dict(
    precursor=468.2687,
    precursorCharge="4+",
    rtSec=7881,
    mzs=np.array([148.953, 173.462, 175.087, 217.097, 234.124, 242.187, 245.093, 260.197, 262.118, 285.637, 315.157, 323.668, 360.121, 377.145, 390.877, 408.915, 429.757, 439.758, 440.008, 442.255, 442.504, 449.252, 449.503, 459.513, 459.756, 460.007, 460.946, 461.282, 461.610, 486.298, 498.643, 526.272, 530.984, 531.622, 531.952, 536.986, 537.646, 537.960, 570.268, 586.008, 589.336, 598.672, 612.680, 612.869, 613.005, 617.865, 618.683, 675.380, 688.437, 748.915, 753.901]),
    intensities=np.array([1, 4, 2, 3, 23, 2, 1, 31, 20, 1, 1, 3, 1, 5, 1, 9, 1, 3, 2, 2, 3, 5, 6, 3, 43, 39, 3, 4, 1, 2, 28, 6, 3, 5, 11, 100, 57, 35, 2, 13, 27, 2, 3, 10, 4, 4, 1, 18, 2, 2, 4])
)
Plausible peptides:
#1 NFDLRPGVIVRDLDLK, 99%
PTMs: none | Monoisotopic mass: 1869.0472 Da | Precursor error: -0.8 ppm | Backbone bonds with an ion: 8 of 15 | Observed mass: 1869.046 Da | Order not shown by the fragments: P6-V8, V10-D14, L15-K16
Annotation: 234.124 (a2) | 242.187 (y2-H2O) | 245.093 (b2-NH3) | 260.197 (y2) | 262.118 (b2) | 315.157 (b5-NH3++) | 323.668 (b5++) | 360.121 (b3-NH3) | 377.145 (b3) | 408.915 (y11+++) | 429.757 (y7++) | 439.758 (y15++++) | 440.008 (y15++++ isotope) | 460.946 (y12+++) | 461.282 (y12+++ isotope) | 486.298 (y8++) | 498.643 (y13+++) | 536.986 (y14+++) | 586.008 (y15+++) | 612.869 (y11++)

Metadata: Sample: Mus musculus. Experimental condition: run type: fraction series; strain: C57BL/6; material: hippocampus; extract: synaptosome fraction; treatment: DSSO cross-linking; fraction: SCX fraction 19. Peptides were generated by digestion with trypsin. Peptides were fragmented with CID and the spectra were recorded on LTQ Orbitrap Elite.